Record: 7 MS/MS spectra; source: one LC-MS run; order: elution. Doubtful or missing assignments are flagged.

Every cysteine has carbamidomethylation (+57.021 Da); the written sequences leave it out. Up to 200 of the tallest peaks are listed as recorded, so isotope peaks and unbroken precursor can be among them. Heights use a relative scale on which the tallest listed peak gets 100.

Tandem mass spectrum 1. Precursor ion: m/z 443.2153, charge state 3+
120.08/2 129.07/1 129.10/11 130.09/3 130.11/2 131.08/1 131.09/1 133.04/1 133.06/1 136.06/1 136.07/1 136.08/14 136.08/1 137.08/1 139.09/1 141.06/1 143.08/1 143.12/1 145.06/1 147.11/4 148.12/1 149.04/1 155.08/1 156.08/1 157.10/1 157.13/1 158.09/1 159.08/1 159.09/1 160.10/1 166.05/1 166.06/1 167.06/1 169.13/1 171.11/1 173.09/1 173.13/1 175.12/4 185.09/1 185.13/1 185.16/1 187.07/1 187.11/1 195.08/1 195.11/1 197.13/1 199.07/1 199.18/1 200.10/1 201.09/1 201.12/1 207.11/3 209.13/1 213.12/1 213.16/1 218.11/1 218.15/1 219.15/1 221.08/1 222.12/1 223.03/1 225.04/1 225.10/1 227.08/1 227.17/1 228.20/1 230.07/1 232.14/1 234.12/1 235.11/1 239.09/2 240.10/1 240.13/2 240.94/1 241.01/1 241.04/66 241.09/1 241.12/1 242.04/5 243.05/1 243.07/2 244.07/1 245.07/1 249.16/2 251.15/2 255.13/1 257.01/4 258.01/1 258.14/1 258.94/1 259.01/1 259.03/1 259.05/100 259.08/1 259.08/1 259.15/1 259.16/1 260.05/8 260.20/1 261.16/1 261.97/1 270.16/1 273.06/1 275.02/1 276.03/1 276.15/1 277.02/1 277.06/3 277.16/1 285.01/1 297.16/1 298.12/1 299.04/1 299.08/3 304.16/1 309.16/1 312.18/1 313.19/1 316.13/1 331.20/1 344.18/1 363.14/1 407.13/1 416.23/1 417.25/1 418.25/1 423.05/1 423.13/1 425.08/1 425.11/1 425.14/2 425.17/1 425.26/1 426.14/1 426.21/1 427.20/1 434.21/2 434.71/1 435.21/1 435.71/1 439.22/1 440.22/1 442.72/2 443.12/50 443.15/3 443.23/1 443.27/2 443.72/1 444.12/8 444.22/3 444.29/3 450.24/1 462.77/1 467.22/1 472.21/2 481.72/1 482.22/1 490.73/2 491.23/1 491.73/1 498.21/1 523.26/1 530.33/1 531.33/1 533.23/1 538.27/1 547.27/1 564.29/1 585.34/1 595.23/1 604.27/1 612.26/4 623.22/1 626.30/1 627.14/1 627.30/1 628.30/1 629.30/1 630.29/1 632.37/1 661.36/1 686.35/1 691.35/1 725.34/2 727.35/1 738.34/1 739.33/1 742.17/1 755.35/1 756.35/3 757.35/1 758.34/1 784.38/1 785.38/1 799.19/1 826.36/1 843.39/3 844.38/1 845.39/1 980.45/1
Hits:
- AYIHSQGVCHR 0.90
Molecular formula: C56H86N20O16S | Error: -0.8 ppm | From protein: Glycogen synthase kinase-3 alpha (GSK3A, P49840) | Specificity: one end was not made by the enzyme | Order not shown by the fragments: A1-Y2, S5-Q6, G7-V8
Ions assigned: y1 = 175.12; y2 = 312.18; y3 = 472.21; y5 = 628.30; y7 = 843.39; y8 = 980.45; y8^2 = 490.73; y9^2 = 547.27; b2 = 235.11; y1-NH3 = 158.09; y6-NH3 = 739.33; y7-NH3 = 826.36; y8-H2O^2 = 481.72; y9-H2O^2 = 538.27; b4-H2O^2 = 234.12; a2 = 207.11; Imm-C(cam) = 133.04; Imm-Y = 136.08; Imm-Y 13C = 137.08; y8-H2O^2 13C = 482.22; y8^2 13C = 491.23; y8^2 13C2 = 491.73; y5 13C = 629.30; y7 13C = 844.38; y7 13C2 = 845.39

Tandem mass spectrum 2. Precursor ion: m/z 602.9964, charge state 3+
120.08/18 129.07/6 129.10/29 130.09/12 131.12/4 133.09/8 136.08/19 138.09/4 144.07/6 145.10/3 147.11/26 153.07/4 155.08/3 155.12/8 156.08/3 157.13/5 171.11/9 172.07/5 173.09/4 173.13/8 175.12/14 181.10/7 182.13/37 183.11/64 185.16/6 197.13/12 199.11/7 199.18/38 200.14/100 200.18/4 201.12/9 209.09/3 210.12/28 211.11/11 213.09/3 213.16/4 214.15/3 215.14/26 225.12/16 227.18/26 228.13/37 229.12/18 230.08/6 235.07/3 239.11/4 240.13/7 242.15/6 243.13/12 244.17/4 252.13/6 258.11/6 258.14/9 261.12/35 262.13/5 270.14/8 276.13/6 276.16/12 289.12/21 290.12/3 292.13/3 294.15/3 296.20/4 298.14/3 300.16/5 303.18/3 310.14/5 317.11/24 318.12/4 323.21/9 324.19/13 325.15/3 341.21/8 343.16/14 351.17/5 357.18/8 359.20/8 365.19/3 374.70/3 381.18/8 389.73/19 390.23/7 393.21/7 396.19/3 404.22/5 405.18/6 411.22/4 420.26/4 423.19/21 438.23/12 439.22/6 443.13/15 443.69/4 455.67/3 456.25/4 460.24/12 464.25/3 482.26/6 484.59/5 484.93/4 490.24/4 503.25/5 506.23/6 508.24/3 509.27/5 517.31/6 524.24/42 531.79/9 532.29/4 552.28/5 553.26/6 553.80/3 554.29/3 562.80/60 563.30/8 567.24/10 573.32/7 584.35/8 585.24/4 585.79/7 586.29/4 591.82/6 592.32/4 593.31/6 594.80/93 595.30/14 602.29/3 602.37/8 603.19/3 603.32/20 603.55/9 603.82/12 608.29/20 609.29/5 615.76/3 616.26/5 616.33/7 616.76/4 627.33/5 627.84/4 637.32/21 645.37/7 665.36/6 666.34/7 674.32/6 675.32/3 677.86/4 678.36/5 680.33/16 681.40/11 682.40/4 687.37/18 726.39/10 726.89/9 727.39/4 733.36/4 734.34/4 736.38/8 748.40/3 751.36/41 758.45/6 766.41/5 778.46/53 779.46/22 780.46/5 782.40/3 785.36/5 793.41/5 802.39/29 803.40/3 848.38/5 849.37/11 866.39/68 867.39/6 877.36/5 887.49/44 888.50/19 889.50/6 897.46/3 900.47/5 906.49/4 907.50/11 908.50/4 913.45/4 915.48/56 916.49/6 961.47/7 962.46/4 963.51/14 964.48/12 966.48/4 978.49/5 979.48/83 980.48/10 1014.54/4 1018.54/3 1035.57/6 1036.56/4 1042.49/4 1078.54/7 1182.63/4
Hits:
- ILEPTAFQEPPPKPSR 0.90
Molecular formula: C83H131N21O24 | Error: -0.1 ppm | From protein: Protein-tyrosine kinase 2-beta (PTK2B, Q14289) | Order not shown by the fragments: F7-Q8, P12-S15
Ions assigned: y1 = 175.12; y5 = 584.35; y6 = 681.40; y6^2 = 341.21; y7 = 778.46; y7^2 = 389.73; y8 = 907.50; y10 = 1182.63; y10^2 = 591.82; y11^2 = 627.33; y12^2 = 677.86; y13^2 = 726.39; y13^3 = 484.59; b2 = 227.18; y9-NH3 = 1018.54; y9-H2O^2 = 509.27; a2 = 199.18; Imm-F = 120.08; a2 13C = 200.18; y7^2 13C = 390.23; y13^3 13C = 484.93; y10^2 13C = 592.32; y11^2 13C = 627.84; y12^2 13C = 678.36; y6 13C = 682.40; y13^2 13C = 726.89; y13^2 13C2 = 727.39; y7 13C = 779.46; y7 13C2 = 780.46; y8 13C = 908.50

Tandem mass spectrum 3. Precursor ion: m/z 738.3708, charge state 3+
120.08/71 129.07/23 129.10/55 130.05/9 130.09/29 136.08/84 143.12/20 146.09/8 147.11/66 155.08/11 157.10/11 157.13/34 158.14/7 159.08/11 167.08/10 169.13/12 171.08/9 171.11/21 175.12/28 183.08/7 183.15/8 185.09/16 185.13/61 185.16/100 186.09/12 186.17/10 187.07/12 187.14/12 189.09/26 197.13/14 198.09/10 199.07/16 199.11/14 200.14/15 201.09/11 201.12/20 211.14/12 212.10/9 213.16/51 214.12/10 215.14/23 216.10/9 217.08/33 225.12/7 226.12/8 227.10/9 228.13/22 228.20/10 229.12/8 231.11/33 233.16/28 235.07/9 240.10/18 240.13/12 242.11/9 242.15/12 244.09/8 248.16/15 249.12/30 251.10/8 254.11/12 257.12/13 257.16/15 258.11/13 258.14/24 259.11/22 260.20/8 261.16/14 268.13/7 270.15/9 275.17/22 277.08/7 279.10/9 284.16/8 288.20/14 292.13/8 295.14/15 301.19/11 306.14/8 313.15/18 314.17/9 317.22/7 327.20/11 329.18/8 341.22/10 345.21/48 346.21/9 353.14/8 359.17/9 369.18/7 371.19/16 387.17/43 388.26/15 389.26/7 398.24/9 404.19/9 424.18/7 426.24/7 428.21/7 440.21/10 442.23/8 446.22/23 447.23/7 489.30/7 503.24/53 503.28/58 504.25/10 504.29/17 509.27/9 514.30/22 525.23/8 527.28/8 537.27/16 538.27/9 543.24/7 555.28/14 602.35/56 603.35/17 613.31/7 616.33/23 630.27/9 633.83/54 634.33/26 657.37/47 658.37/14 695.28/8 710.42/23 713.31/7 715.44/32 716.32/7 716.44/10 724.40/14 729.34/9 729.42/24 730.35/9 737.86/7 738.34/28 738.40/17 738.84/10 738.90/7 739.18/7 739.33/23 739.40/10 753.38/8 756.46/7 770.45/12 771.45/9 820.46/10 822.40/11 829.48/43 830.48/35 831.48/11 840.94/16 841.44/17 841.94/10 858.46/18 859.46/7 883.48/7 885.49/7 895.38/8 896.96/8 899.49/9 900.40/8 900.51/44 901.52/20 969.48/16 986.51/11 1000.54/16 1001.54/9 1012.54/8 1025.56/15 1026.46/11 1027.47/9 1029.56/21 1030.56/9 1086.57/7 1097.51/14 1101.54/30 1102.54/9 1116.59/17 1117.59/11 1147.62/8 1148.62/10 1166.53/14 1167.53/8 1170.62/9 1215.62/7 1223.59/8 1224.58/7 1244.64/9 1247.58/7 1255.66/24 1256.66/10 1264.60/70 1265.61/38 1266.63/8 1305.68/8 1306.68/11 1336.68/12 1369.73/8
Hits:
- IAEGPSPTSEGASEANLVDLQK 0.99
Molecular formula: C93H153N25O37 | Error: +2.1 ppm | From protein: Dual specificity mitogen-activated protein kinase kinase 2 (MAP2K2, P36507) | Specificity: one end was not made by the enzyme | Order not shown by the fragments: I1-A2, P5-S6, P7-T8, S9-E10
Ions assigned: y1 = 147.11; y2 = 275.17; y3 = 388.26; y4 = 503.28; y5 = 602.35; y6 = 715.44; y7 = 829.48; y8 = 900.51; y9 = 1029.56; y10 = 1116.59; y12 = 1244.64; b2 = 185.13; b3 = 314.17; b4 = 371.19; b6 = 555.28; b8 = 753.38; b11 = 1026.46; b12 = 1097.51; y1-H2O = 129.10; y1-NH3 = 130.09; y2-H2O = 257.16; y2-NH3 = 258.14; y8-NH3 = 883.48; b6-H2O = 537.27; b9-H2O = 822.40; b13-H2O = 1166.53; a2 = 157.13; a6 = 527.28; internal GAS-H2O = 198.09; internal GAS = 216.10; internal AEG-H2O = 240.10; internal GPS = 242.11; internal AEG = 258.11; internal NLV = 327.20; internal ANLV = 398.24; internal EANL = 428.21; internal NLVD = 442.23; internal PTSEGA = 543.24; a2 13C = 158.14; y3 13C = 389.26; y4 13C = 504.29; b6-H2O 13C = 538.27; y5 13C = 603.35; y6 13C = 716.44; y7 13C = 830.48; y7 13C2 = 831.48; y8 13C = 901.52; b11 13C = 1027.47; y9 13C = 1030.56; y10 13C = 1117.59; b13-H2O 13C = 1167.53

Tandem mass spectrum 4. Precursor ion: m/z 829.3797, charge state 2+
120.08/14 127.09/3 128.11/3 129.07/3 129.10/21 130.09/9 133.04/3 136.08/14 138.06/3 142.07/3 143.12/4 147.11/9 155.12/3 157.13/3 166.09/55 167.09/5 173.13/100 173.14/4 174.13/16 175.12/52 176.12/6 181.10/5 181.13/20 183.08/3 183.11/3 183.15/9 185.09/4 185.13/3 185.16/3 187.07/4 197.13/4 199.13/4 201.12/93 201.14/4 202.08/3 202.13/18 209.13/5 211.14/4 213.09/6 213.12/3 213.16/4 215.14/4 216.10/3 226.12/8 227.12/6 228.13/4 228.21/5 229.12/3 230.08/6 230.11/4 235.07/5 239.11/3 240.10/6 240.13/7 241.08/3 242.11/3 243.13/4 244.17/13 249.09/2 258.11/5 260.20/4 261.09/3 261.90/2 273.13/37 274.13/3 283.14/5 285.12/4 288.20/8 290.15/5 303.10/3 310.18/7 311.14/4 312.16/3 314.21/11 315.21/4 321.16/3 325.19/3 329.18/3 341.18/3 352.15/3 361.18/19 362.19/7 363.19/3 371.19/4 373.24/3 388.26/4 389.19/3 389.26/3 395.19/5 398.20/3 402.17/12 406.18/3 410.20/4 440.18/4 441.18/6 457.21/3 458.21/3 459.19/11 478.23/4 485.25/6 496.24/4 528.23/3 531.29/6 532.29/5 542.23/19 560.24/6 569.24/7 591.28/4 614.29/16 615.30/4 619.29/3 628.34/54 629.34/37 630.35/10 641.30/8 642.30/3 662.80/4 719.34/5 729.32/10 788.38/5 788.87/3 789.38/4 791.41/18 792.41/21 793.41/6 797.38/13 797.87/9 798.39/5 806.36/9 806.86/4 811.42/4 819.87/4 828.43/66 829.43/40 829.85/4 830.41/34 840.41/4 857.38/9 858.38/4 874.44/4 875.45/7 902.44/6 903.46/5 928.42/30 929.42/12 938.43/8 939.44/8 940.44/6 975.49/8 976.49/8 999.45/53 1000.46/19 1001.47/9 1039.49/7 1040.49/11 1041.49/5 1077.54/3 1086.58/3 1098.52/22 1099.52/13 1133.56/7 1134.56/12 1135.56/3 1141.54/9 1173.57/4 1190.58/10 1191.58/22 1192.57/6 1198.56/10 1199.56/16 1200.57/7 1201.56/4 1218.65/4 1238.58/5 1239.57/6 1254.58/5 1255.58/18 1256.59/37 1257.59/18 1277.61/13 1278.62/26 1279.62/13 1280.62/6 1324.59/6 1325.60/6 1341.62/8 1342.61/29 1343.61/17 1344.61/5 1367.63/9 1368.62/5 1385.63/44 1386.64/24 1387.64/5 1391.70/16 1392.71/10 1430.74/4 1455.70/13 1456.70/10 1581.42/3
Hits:
- [Acetyl]-VMEGTVAAQDEFYR 0.75
- anything else 0.25
Ions assigned: y1 = 175.12; y3 = 485.25; y4 = 614.29; y5 = 729.32; y6 = 857.38; y7 = 928.42; y8 = 999.45; y9 = 1098.52; y10 = 1199.56; y11 = 1256.59; y12 = 1385.63; b2 = 273.13; b3 = 402.17; b4 = 459.19; b5 = 560.24; y2-NH3 = 321.16; y10-H2O^2 = 591.28; y11-H2O = 1238.58; y11-NH3 = 1239.57; y12-H2O = 1367.63; b4-H2O = 441.18; b5-H2O = 542.23; b6-H2O = 641.30; internal GTVA = 329.18; internal EFY = 440.18; Imm-F = 120.08; Imm-Y = 136.08; y1 13C = 176.12; b2 13C = 274.13; y4 13C = 615.30; b6-H2O 13C = 642.30; y6 13C = 858.38; y7 13C = 929.42; y8 13C = 1000.46; y8 13C2 = 1001.47; y9 13C = 1099.52; y10 13C = 1200.57; y11 13C = 1257.59; y12-H2O 13C = 1368.62; y12 13C = 1386.64; y12 13C2 = 1387.64

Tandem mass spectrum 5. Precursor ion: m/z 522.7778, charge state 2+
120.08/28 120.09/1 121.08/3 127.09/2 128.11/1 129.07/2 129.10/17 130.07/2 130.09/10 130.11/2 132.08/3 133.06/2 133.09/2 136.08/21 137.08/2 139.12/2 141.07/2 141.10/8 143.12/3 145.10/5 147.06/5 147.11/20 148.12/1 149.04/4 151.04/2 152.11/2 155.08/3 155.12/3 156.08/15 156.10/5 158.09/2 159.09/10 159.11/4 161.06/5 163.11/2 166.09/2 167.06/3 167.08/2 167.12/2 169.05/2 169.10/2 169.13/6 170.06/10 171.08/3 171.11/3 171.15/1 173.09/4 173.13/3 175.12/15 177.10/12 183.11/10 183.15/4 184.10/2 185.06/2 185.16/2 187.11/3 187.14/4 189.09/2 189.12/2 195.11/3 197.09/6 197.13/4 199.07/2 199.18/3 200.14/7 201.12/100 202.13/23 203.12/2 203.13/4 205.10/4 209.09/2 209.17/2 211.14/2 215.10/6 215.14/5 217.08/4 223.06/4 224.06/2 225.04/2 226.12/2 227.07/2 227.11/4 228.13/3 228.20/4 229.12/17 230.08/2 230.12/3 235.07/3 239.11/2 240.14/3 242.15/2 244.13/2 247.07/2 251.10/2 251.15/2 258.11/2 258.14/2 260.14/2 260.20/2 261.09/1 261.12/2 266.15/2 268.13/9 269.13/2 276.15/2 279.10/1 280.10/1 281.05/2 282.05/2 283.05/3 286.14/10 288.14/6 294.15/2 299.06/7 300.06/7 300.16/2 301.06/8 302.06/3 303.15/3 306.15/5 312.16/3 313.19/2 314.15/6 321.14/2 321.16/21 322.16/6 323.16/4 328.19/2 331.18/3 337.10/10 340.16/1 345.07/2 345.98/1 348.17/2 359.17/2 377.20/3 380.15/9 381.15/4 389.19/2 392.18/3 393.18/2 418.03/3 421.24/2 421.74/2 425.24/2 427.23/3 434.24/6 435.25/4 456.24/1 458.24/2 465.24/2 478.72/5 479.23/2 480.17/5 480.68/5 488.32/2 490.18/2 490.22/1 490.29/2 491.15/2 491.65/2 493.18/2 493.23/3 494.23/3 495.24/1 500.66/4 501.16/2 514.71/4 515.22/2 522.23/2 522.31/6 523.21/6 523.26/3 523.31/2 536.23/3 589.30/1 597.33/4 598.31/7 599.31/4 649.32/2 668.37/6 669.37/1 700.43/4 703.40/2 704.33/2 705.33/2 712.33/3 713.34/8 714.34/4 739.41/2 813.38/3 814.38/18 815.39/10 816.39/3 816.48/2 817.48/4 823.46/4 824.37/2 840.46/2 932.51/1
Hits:
- GFTAAGILSAH 0.90
Molecular formula: C47H73N13O14 | Error: +1.0 ppm | From protein: Pyrroline-5-carboxylate reductase 2 (PYCR2, Q96C36) | Specificity: one end was not made by the enzyme | Order not shown by the fragments: G1-F2, G6-I7
Ions assigned: y1 = 156.08; y2 = 227.11; y3 = 314.15; y4 = 427.23; y6 = 597.33; y7 = 668.37; y8 = 739.41; y9 = 840.46; b2 = 205.10; b3 = 306.15; b3-H2O = 288.14; b4-H2O = 359.17; a2 = 177.10; Imm-F = 120.08; Imm-F 13C = 121.08; y7 13C = 669.37

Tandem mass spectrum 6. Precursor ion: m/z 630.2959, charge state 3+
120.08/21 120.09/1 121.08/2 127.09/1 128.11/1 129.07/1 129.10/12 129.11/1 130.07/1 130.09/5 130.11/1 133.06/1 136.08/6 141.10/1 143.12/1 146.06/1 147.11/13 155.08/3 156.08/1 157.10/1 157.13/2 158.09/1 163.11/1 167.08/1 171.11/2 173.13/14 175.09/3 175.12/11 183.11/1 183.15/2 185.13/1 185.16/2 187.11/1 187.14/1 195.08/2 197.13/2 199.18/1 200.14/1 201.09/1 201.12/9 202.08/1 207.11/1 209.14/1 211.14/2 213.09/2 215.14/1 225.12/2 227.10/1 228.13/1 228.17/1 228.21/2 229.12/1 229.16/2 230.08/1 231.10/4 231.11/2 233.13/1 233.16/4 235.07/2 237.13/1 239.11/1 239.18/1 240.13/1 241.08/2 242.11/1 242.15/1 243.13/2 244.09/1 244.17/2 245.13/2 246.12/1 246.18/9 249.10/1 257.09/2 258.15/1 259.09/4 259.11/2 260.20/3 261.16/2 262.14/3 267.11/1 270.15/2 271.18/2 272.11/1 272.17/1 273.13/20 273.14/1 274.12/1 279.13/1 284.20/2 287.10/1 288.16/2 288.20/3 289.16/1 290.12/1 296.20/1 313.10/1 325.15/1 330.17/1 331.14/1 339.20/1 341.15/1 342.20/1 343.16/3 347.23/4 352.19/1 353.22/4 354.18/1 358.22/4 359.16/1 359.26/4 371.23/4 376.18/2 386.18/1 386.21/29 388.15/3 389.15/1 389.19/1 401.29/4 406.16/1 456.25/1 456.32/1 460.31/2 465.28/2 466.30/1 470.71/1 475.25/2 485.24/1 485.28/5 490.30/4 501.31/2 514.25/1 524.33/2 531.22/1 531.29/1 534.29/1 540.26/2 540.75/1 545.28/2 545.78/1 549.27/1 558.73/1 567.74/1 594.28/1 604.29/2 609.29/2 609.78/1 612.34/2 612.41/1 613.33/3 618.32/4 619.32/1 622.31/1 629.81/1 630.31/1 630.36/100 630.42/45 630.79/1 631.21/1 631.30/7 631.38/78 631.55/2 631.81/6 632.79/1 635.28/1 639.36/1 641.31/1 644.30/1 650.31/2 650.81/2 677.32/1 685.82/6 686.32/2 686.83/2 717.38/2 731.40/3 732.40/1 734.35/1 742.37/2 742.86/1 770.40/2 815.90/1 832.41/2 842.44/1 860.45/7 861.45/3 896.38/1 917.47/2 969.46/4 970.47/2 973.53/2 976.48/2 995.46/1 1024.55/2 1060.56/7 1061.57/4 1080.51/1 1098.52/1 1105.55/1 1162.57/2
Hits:
- EEFLAW[Oxidation]QHDLEVNDK 0.75
- anything else 0.25
Ions assigned: y1 = 147.11; y2 = 262.14; y3 = 376.18; y4 = 475.25; y5 = 604.29; y6 = 717.38; y7 = 832.41; y8 = 969.46; y8^2 = 485.24; y9^2 = 549.27; y10^2 = 650.31; y11^2 = 685.82; y12^2 = 742.37; y13^2 = 815.90; b2 = 259.09; b3 = 406.16; y1-H2O = 129.10; y1-NH3 = 130.09; y3-NH3 = 359.16; y9-NH3 = 1080.51; y9-H2O^2 = 540.26; y9-NH3^2 = 540.75; y10-H2O^2 = 641.31; y11-NH3^2 = 677.32; b2-H2O = 241.08; b3-H2O = 388.15; a2 = 231.10; internal EVN-H2O = 325.15; internal LEV = 342.20; internal EVN = 343.16; internal LEVN = 456.25; Imm-F = 120.08; Imm-F 13C = 121.08; b3-H2O 13C = 389.15; y10^2 13C = 650.81; y11^2 13C = 686.32; y11^2 13C2 = 686.83; y12^2 13C = 742.86; y8 13C = 970.47

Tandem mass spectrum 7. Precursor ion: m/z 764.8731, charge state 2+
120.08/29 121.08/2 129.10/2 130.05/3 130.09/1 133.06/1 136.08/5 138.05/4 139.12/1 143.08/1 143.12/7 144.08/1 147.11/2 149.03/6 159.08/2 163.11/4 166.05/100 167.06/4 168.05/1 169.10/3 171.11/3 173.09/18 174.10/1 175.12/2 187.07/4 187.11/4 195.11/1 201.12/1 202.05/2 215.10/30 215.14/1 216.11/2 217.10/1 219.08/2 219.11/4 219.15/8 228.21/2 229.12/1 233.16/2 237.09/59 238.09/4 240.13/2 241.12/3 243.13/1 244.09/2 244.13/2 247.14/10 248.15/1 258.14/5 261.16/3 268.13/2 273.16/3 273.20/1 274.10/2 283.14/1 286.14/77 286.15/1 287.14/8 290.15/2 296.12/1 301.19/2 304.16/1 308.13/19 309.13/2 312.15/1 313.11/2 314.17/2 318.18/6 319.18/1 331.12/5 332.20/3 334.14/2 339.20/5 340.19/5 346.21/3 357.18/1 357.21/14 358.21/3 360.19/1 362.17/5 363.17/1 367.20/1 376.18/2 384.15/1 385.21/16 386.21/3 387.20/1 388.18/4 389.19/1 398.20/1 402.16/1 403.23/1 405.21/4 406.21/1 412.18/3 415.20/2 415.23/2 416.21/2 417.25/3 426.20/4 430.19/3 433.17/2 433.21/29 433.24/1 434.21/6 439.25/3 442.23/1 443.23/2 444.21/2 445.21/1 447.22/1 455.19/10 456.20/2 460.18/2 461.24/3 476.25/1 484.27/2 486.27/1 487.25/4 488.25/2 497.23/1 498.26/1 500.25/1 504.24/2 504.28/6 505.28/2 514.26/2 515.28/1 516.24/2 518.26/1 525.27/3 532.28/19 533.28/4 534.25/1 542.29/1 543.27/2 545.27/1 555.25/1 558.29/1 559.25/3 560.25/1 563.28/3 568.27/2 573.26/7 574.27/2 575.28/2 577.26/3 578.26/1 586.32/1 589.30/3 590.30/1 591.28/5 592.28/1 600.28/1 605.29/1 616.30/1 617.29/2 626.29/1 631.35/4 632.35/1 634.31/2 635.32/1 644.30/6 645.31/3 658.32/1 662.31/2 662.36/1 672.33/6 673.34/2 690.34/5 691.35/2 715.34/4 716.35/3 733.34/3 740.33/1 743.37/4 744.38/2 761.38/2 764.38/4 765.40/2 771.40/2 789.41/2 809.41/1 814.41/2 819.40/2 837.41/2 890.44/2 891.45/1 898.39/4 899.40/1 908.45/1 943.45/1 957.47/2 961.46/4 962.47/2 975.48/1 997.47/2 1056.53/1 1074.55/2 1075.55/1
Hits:
- VDAVFVGTGDLFAAM[Oxidation] 0.99
Molecular formula: C69H105N15O22S | Error: +2.4 ppm | From protein: Pyridoxal kinase (PDXK, O00764) | Specificity: one end was not made by the enzyme | Order not shown by the fragments: V1-D2, G7-T8, G9-D10
Ions assigned: y1 = 166.05; y2 = 237.09; y3 = 308.13; y4 = 455.19; y5 = 568.27; y7 = 740.33; y9 = 898.39; y10 = 997.47; b2 = 215.10; b3 = 286.14; b4 = 385.21; b5 = 532.28; b6 = 631.35; b8 = 789.41; b10 = 961.46; b11 = 1074.55; y2-CH4SO = 173.09; y2-H2O = 219.08; y3-CH4SO = 244.13; b3-H2O = 268.13; b4-H2O = 367.20; b5-H2O = 514.26; b8-H2O = 771.40; b10-H2O = 943.45; b11-H2O = 1056.53; a2 = 187.11; a3 = 258.14; a4 = 357.21; a5 = 504.28; internal AA = 143.08; internal AV-CO = 143.12; internal GT = 159.08; internal AV = 171.11; internal DA = 187.07; internal DL-CO = 201.12; internal FA = 219.11; internal VF-CO = 219.15; internal DL = 229.12; internal LF-CO = 233.16; internal VF = 247.14; internal LF = 261.16; internal TGD = 274.10; internal FAA = 290.15; internal FVG = 304.16; internal AVF = 318.18; internal GTGD = 331.12; internal LFA = 332.20; internal VFV = 346.21; internal DLF = 376.18; internal VFVG = 403.23; internal FVGT = 405.21; internal AVFV = 417.25; internal DAVF = 433.21; internal DLFA = 447.22; Imm-F = 120.08; Imm-F 13C = 121.08; y1 13C = 167.06; y2-CH4SO 13C = 174.10; b2 13C = 216.11; y2 13C = 238.09; internal VF 13C = 248.15; b3 13C = 287.14; y3 13C = 309.13; internal AVF 13C = 319.18; a4 13C = 358.21; b4 13C = 386.21; internal FVGT 13C = 406.21; internal DAVF 13C = 434.21; y4 13C = 456.20; a5 13C = 505.28; b5 13C = 533.28; b6 13C = 632.35; y9 13C = 899.40; b10 13C = 962.47; b11 13C = 1075.55

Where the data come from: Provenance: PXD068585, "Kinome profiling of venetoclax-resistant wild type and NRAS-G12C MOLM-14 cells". The sample was taken from Homo sapiens. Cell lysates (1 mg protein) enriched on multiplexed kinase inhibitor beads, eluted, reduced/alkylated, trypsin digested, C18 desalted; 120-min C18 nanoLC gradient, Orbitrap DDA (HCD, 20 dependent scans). Recorded for this sample: strain: MOLM-14; material: cells; genotype: NRAS G12C; extract: multiplexed kinase inhibitor bead enrichment. Proteolysis was carried out with trypsin. Instrument: Q Exactive HF; fragmentation: HCD.